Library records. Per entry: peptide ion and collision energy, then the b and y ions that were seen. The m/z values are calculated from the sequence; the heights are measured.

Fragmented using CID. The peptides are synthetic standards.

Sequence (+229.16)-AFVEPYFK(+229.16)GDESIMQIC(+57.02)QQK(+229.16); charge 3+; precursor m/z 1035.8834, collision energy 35
914.980: 100 = b12^2; 971.522: 56 = b13^2; 1215.632: 44 = y16^2; 905.508: 33 = y5; 676.387: 29 = b4; 792.424: 27 = y4;
806.942: 27 = b10^2; 376.276: 17 = y1; 871.464: 17 = b11^2; 749.429: 15 = b9^2; 1164.607: 15 = y7; 1012.039: 13 = y13^2;
1101.071: 13 = b15^2; 448.276: 12 = b2; 547.344: 12 = b3; 1280.153: 12 = y17^2; 1403.221: 12 = y19^2; 1493.765: 12 = y10;
1085.574: 10 = y14^2; 1157.613: 10 = b16^2; 1329.687: 10 = y18^2; 1365.687: 10 = b19^2; 632.393: 8 = y3; 804.900: 8 = y11^2;
833.411: 8 = y12^2; 936.503: 8 = b6; 504.334: 6 = y2; 720.918: 6 = b8^2; 773.440: 6 = b5; 1237.629: 6 = b17^2;
1277.691: 6 = y8; 1364.723: 6 = y9; 1665.814: 6 = y12; 301.207: 4 = b1; 747.386: 4 = y10^2; 1301.658: 4 = b18^2;
1608.792: 4 = y11; 1612.878: 4 = b10; 517.287: 2 = y6^2; 582.807: 2 = y7^2; 682.865: 2 = y9^2; 1083.571: 2 = b7;
1167.105: 2 = y15^2; 1440.829: 2 = b8

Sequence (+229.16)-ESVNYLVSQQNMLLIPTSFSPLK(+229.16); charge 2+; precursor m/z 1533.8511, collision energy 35
1105.646: 100 = y8; 1962.057: 49 = b15; 1848.973: 27 = b14; 1218.729: 17 = y9; 1034.572: 16 = b7; 1735.889: 14 = b13;
586.413: 13 = y3; 935.504: 12 = b6; 1331.814: 9 = y10; 1622.805: 9 = b12; 673.445: 8 = y4; 822.419: 8 = b5;
907.545: 7 = y6; 1249.663: 5 = b9; 1377.721: 5 = b10; 1444.898: 5 = y11; 1491.764: 5 = b11; 659.356: 4 = b4;
1121.604: 4 = b8; 1689.981: 4 = y13; 1946.098: 4 = y15; 820.513: 3 = y5; 545.313: 2 = b3; 1008.593: 2 = y7;
1575.938: 2 = y12; 1818.040: 2 = y14

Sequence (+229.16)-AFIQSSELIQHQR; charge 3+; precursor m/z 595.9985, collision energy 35
568.295: 100 = y4; 681.379: 61 = y5; 440.236: 50 = y3; 561.360: 47 = b3; 992.525: 42 = b7; 742.409: 39 = b11^2;
689.418: 33 = b4; 806.438: 31 = b12^2; 794.463: 28 = y6; 776.450: 25 = b5; 303.178: 22 = y2; 448.276: 22 = b2;
743.394: 19 = y12^2; 1105.609: 17 = b8; 397.735: 11 = y6^2; 462.257: 11 = y7^2; 549.289: 11 = y9^2; 923.506: 11 = y7;
341.193: 8 = y5^2; 505.773: 8 = y8^2; 613.318: 8 = y10^2; 863.482: 8 = b6; 1010.538: 8 = y8; 1097.570: 8 = y9;
301.207: 6 = b1; 1346.752: 6 = b10; 175.119: 3 = y1; 284.651: 3 = y4^2; 1218.693: 3 = b9

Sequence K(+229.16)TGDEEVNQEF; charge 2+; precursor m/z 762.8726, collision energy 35
680.333: 100 = b10^2; 988.515: 37 = b7; 615.812: 34 = b9^2; 1102.558: 12 = b8; 537.230: 11 = y4; 631.361: 11 = b4;
889.446: 10 = b6; 1230.616: 7 = b9; 551.783: 4 = b8^2; 636.299: 4 = y5; 423.187: 3 = y3; 494.761: 3 = b7^2;
459.313: 2 = b2; 894.384: 2 = y7; 1066.432: 2 = y9; 295.129: 1 = y2

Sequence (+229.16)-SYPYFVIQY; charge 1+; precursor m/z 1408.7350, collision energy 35
986.518: 100 = b6; 1227.661: 91 = b8; 1099.603: 86 = b7; 887.450: 56 = b5; 740.382: 18 = b4; 480.266: 13 = b2;
929.477: 9 = y7; 1092.540: 9 = y8; 577.318: 2 = b3

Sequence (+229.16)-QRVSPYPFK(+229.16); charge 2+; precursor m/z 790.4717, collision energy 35
620.397: 100 = y3; 960.546: 67 = b6; 376.276: 57 = y1; 1204.668: 40 = b8; 880.513: 35 = y5; 1066.613: 32 = y7;
967.545: 31 = y6; 1222.715: 30 = y8; 514.330: 27 = b2; 700.430: 24 = b4; 611.861: 17 = y8^2; 613.398: 15 = b3;
783.460: 14 = y4; 358.229: 10 = b1; 523.344: 7 = y2; 529.303: 7 = b7^2; 480.777: 6 = b6^2; 602.837: 6 = b8^2;
1057.599: 4 = b7; 440.760: 1 = y5^2

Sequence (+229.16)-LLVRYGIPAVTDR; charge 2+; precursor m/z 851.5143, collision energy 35
764.458: 100 = b12^2; 1527.910: 55 = b12; 991.521: 17 = y9; 1044.677: 16 = b7; 658.352: 14 = y6; 456.338: 12 = b2;
828.457: 12 = y8; 343.254: 10 = b1; 656.421: 9 = b10^2; 711.508: 9 = b4; 555.407: 8 = b3; 606.887: 5 = b9^2;
706.945: 5 = b11^2; 522.842: 4 = b7^2; 931.593: 4 = b6; 1311.835: 4 = b10; 680.391: 3 = y12^2; 771.436: 3 = y7;
1212.767: 3 = b9; 391.194: 2 = y3; 466.300: 2 = b6^2; 490.262: 2 = y4; 623.849: 2 = y11^2; 874.571: 2 = b5;
1412.883: 2 = b11; 561.299: 1 = y5; 571.368: 1 = b8^2; 574.315: 1 = y10^2

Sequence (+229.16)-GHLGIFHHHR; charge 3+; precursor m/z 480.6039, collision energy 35
449.237: 100 = y3; 633.346: 88 = b9^2; 312.178: 71 = y2; 508.780: 71 = y8^2; 586.296: 71 = y4; 367.186: 54 = y5^2;
564.817: 54 = b8^2; 297.682: 50 = b4^2; 354.224: 50 = b5^2; 175.119: 46 = y1; 594.356: 42 = b4; 733.364: 42 = y5;
293.651: 38 = y4^2; 424.251: 38 = b2; 452.238: 38 = y7^2; 496.287: 33 = b7^2; 707.440: 33 = b5; 854.509: 33 = b6;
427.758: 29 = b6^2; 225.122: 21 = y3^2; 991.568: 17 = b7; 269.171: 12 = b3^2; 423.728: 12 = y6^2; 537.335: 12 = b3;
577.310: 12 = y9^2; 903.470: 8 = y7; 846.448: 4 = y6

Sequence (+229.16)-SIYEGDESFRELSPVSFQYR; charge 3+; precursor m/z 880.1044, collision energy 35
894.441: 100 = b6; 872.936: 81 = y14^2; 958.961: 74 = y16^2; 808.415: 67 = y13^2; 1105.013: 63 = y18^2; 1232.597: 50 = b19^2;
896.462: 46 = y7; 722.392: 45 = b4; 1023.483: 38 = b7; 771.867: 37 = b11^2; 1013.502: 37 = b16^2; 871.925: 34 = b13^2;
1151.065: 31 = b18^2; 983.495: 30 = y8; 1161.556: 30 = y19^2; 1096.579: 26 = y9; 707.346: 25 = b10^2; 1087.036: 25 = b17^2;
969.986: 20 = b15^2; 430.286: 17 = b2; 593.350: 15 = b3; 828.409: 15 = b12^2; 1225.621: 15 = y10; 779.414: 14 = b5;
317.202: 13 = b1; 764.899: 13 = y12^2; 1110.515: 13 = b8; 700.341: 12 = y5; 920.452: 12 = b14^2; 1257.584: 11 = b9;
799.410: 10 = y6; 691.365: 8 = y11^2; 930.450: 7 = y15^2; 613.309: 6 = y4; 466.241: 4 = y3; 448.735: 3 = y7^2;
548.793: 3 = y9^2; 338.182: 2 = y2; 492.251: 2 = y8^2; 350.674: 1 = y5^2; 1413.685: 1 = b10; 1742.844: 1 = b13;
1938.965: 1 = b15

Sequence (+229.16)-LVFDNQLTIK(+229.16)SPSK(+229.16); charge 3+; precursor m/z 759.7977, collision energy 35
859.516: 100 = b11^2; 704.418: 98 = b4; 560.361: 88 = y3; 647.393: 88 = y4; 787.488: 83 = y10^2; 816.000: 62 = b10^2;
1059.604: 46 = b7; 918.535: 44 = y12^2; 968.069: 44 = y13^2; 442.323: 38 = b2; 609.895: 37 = y7^2; 1004.650: 37 = y5;
343.254: 35 = b1; 376.276: 33 = y1; 502.829: 33 = y5^2; 559.371: 27 = y6^2; 946.520: 27 = b6; 666.437: 25 = y8^2;
845.001: 25 = y11^2; 589.391: 21 = b3; 1218.782: 15 = y7; 730.466: 13 = y9^2; 1117.734: 13 = y6; 1160.651: 13 = b8;
818.461: 12 = b5; 951.559: 10 = b13^2; 1273.735: 10 = b9; 463.308: 8 = y2; 1331.866: 2 = y8

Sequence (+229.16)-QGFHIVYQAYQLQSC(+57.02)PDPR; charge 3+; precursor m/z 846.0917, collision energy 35
1133.052: 100 = b17^2; 782.909: 99 = b11^2; 903.480: 65 = b13^2; 637.348: 59 = b9^2; 1027.012: 56 = b15^2; 946.996: 42 = b14^2;
272.172: 35 = y2; 731.314: 34 = y6; 813.372: 29 = y13^2; 718.880: 28 = b10^2; 972.457: 28 = y8; 601.830: 23 = b8^2;
456.269: 20 = b6^2; 644.282: 20 = y5; 859.373: 20 = y7; 484.251: 16 = y4; 911.530: 16 = b6; 812.462: 14 = b5;
1263.579: 14 = y10; 1100.515: 13 = y9; 406.734: 11 = b5^2; 537.800: 11 = b7^2; 699.378: 11 = b4; 1334.616: 10 = y11;
350.192: 8 = b4^2; 1074.593: 7 = b7; 562.319: 6 = b3; 1075.538: 5 = b16^2; 1202.652: 5 = b8; 1273.689: 5 = b9;
1181.578: 4 = b18^2; 1436.752: 4 = b10; 1462.674: 4 = y12; 1625.738: 3 = y13; 358.229: 2 = b1; 987.978: 2 = y16^2;
1090.023: 2 = y18^2; 415.250: 1 = b2; 486.732: 1 = y8^2; 919.449: 1 = y15^2; 1564.811: 1 = b11; 1677.895: 1 = b12

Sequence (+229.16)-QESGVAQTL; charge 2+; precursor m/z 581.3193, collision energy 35
929.489: 100 = b7; 730.393: 71 = b5; 233.150: 42 = y2; 801.430: 42 = b6; 432.245: 29 = y4; 574.303: 25 = b3;
361.208: 17 = y3; 487.271: 17 = b2; 531.314: 17 = y5; 675.367: 12 = y7; 358.229: 4 = b1; 631.325: 4 = b4;
804.410: 4 = y8